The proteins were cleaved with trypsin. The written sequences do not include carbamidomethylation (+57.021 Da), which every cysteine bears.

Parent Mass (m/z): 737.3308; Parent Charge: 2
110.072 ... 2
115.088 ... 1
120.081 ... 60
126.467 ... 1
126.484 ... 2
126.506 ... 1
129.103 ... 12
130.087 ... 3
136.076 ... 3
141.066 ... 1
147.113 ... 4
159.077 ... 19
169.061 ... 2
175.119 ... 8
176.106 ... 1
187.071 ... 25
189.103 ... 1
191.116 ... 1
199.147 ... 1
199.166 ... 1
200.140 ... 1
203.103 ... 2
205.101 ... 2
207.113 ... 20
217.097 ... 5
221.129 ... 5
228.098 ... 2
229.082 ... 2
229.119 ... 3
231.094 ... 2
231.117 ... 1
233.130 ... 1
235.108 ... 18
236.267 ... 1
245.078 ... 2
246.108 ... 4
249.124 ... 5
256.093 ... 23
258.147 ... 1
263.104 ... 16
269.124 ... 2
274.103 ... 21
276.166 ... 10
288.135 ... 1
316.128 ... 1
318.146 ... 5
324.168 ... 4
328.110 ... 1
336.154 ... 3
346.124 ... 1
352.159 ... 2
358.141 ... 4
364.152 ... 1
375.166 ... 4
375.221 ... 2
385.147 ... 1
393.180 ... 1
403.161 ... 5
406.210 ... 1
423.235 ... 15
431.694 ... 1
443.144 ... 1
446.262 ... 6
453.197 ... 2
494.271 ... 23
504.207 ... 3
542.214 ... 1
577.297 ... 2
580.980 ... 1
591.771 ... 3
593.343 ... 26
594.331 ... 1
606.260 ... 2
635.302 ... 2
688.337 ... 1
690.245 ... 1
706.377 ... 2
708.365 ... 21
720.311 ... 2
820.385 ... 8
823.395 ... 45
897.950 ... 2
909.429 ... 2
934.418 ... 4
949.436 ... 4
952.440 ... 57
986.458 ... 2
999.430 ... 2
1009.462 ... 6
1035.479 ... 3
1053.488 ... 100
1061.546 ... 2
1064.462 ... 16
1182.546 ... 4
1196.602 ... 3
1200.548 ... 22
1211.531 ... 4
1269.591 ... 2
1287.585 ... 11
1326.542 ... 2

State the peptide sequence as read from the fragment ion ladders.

Precursor m/z 737.3308, charge 2+, neutral mass 1472.647 Da.

y-ion series, C-terminus onward, starting at 19.018 (water plus a proton):
y1 175.119: +156.101 = R
y2 276.166: +101.047 = T
y3 423.235: +147.069 = F
y4 494.271: +71.036 = A
y5 593.343: +99.072 = V
y6 708.365: +115.022 = D
y7 823.395: +115.030 = D
y8 952.440: +129.045 = E
y9 1053.488: +101.048 = T
y10 1200.548: +147.060 = F
y11 1287.585: +87.037 = S
How far from the last y ion to MH+? 186.07 = a gap that fits W, or A + D, or E + G (order open)

Starting from a proton (1.007), the b series reads from the N-terminus:
b 187.071: +186.064 = a gap that fits W, or A + D, or E + G (order open)
b 274.103: +87.032 = S

These steps get as far as (186.064 Da)SFTEDDVAFTR, leaving the gaps open.

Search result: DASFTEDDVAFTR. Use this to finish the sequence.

- DA: calculated 186.064, observed 186.064
Peptide mass: 1472.642 Da (calculated).

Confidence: almost certain, 99%
Peak annotations:
ion	m/z
y1	175.119
y2	276.166
y3	423.235
y4	494.271
y5	593.343
y6	708.365
y7	823.395
y8	952.440
y9	1053.488
y10	1200.548
y11	1287.585
b2	187.071
b3	274.103
y3-NH3	406.210
y8-H2O	934.418
y9-H2O	1035.479
y10-H2O	1182.546
y10-H2O++	591.771
b2-H2O	169.061
b3-H2O	256.093
b4-H2O	403.161
b5-H2O	504.207
a2	159.077
a3	246.108
SF-CO internal	207.113
SF-H2O internal	217.097
FT-CO internal	221.129
SF internal	235.108
ED internal	245.078
FT internal	249.124
SFT-H2O internal	318.146
SFT internal	336.154
TED internal	346.124
immonium F	120.081
Apparently also in the isolation window: FDFNEDQMAVEK (2+, m/z 736.82): y1 147.113, b2 263.104, y3 375.221, y4 446.262, y5 577.297, y7 820.385